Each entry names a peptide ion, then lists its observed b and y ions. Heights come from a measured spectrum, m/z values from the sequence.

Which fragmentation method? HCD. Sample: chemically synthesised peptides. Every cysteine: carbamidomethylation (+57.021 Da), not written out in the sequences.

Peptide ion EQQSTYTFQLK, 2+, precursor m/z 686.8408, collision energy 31
147.113 245 y1
258.108 419 b2
260.197 318 y2
386.167 83 b3
388.255 301 y3
400.221 16 y6^2
473.199 14 b4
535.324 541 y4
558.290 12 y9^2
636.372 855 y5
799.435 827 y6
838.358 47 b7
900.483 600 y7
987.515 999 y8
1115.573 479 y9

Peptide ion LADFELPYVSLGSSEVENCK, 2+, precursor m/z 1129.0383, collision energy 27
185.128 7 b2
300.155 88 b3
307.143 27 y2
421.186 56 y3
447.224 51 b4
550.229 63 y4
576.266 337 b5
649.297 45 y5
689.350 265 b6
778.340 21 y6
784.867 113 y14^2
786.403 19 b7
841.409 91 y15^2
865.372 51 y7
949.467 33 b8
952.404 47 y8
1009.425 235 y9
1048.535 92 b9
1122.510 101 y10
1135.567 17 b10
1209.542 402 y11
1248.651 7 b11
1308.610 109 y12
1471.673 51 y13
1568.726 999 y14
1681.810 89 y15
1810.853 22 y16

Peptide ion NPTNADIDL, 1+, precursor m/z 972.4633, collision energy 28
212.103 413 b2
313.151 305 b3
427.194 326 b4
498.231 532 b5
613.258 999 b6
726.342 542 b7
841.369 323 b8
858.420 393 y8

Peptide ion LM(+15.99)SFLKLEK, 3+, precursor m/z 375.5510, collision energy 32
147.113 764 y1
259.171 20 y4^2
261.127 222 b2
276.155 435 y2
315.713 80 y5^2
348.159 119 b3
389.239 999 y3
389.247 999 y6^2
432.763 235 y7^2
495.227 88 b4
506.281 130 y8^2
517.334 615 y4
608.311 9 b5
630.419 636 y5
736.406 64 b6
777.487 295 y6
864.519 193 y7

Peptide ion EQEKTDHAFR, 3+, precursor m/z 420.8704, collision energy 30
175.119 999 y1
265.645 807 y4^2
322.187 523 y2
373.683 261 y6^2
393.224 897 y3
502.251 192 y8^2
530.283 546 y4
645.310 199 y5
746.358 316 y6

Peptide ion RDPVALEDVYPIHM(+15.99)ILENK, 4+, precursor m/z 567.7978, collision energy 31
147.113 157 y1
234.632 23 b4^2
261.156 165 y2
270.150 31 b5^2
272.135 98 b2
326.692 38 b6^2
369.188 81 b3
370.871 21 y9^3
390.198 43 y3
425.225 19 y10^3
450.734 73 y7^2
468.257 328 b4
503.282 44 y4
507.276 17 y8^2
539.294 999 b5
555.802 333 y9^2
637.334 334 y10^2
652.378 333 b6
686.868 59 y11^2
744.382 161 y12^2
763.402 50 y6
781.420 38 b7
808.903 105 y13^2
896.447 182 b8
900.461 100 y7
950.498 15 y16^2
995.516 43 b9
1013.545 31 y8
1110.598 140 y9
1273.661 27 y10

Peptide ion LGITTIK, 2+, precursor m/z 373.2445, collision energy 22
147.113 37 y1
171.113 142 b2
260.197 20 y2
284.197 21 b3
288.192 45 y5^2
316.703 1 y6^2
361.245 39 y3
385.245 8 b4
462.292 227 y4
486.292 15 b5
575.376 278 y5
599.376 2 b6
632.398 999 y6

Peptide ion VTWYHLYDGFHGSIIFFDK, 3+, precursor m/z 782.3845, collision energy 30
147.113 702 y1
201.123 589 b2
262.140 794 y2
387.203 110 b3
409.208 728 y3
532.282 733 y9^2
550.266 69 b4
556.277 774 y4
634.327 475 y11^2
669.361 292 y5
687.325 227 b5
691.841 97 y12^2
710.328 306 b11^2
738.838 204 b12^2
773.372 788 y13^2
800.409 310 b6
829.914 820 y14^2
838.896 198 b14^2
895.438 237 b15^2
898.444 788 y15^2
926.498 999 y8
963.472 90 b7
979.975 541 y16^2
1063.557 273 y9
1073.015 193 y17^2
1135.521 198 b9
1267.647 85 y11
1282.589 193 b10
1382.674 102 y12
1545.737 179 y13
1658.821 81 y14

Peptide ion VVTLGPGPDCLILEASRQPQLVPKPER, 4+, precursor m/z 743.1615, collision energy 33
175.119 576 y1
199.144 525 b2
300.192 400 b3
313.685 110 y5^2
401.214 173 y3
470.297 51 b5
532.317 90 y9^2
626.362 847 y5
717.912 165 y12^2
725.430 205 y6
753.431 367 y13^2
782.758 199 y20^3
801.765 126 y21^3
817.952 430 y14^2
834.116 823 y22^3
838.515 77 y7
853.123 521 y23^3
874.494 999 y15^2
931.036 566 y16^2
987.578 191 y17^2
996.482 83 b10
1002.533 44 b19^2
1063.626 177 y9
1067.594 349 y18^2
1109.566 53 b11
1125.107 116 y19^2
1173.634 121 y20^2
1191.684 53 y10
1202.144 320 y21^2
1250.671 44 y22^2
1279.181 60 y23^2

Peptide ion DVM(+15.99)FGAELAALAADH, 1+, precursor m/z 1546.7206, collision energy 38
156.077 999 y1
215.103 201 b2
271.104 683 y2
342.141 424 y3
362.138 579 b3
413.178 508 y4
509.206 47 b4
526.262 191 y5
566.228 152 b5
597.299 192 y6
637.265 184 b6
668.336 97 y7
766.308 146 b7
950.429 61 b9

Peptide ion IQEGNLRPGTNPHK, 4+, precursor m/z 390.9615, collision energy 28
147.113 350 y1
191.116 132 y3^2
242.150 334 b2
284.172 171 y2
375.698 270 y7^2
378.544 71 y10^3
381.224 553 y3
453.749 723 y8^2
454.751 180 b8^2
472.244 218 b13^3
483.252 59 y13^3
495.267 78 y4
510.291 699 y9^2
567.312 260 y10^2
595.823 999 y11^2
596.315 654 y5
653.337 101 y6
660.344 223 y12^2
750.389 493 y7
811.442 48 b7